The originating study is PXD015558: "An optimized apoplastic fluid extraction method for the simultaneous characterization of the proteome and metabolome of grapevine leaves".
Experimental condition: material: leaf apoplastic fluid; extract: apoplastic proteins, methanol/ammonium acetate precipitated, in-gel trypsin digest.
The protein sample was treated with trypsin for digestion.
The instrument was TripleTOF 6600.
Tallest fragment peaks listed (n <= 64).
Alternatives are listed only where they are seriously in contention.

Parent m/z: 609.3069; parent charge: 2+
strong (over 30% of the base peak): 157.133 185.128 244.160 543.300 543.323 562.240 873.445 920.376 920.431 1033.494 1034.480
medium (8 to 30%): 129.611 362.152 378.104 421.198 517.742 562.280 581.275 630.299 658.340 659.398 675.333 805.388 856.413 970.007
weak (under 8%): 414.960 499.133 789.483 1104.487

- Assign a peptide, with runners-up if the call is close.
  IAIDM(ox)DPTTPK
Match confidence: confident
Alternative assignments: none in contention

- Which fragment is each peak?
  157.133 = a2, 185.128 = b2, 244.160 = y2, 543.323 = y5, 658.340 = y6, 805.388 = y7, 856.413 = y8-CH4SO, 920.376 = y8, 1033.494 = y9, 1034.480 = y9 iso1, 1104.487 = y10

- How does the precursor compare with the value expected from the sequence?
  Calculation gives m/z 609.3077, hence an error of -1.4 ppm.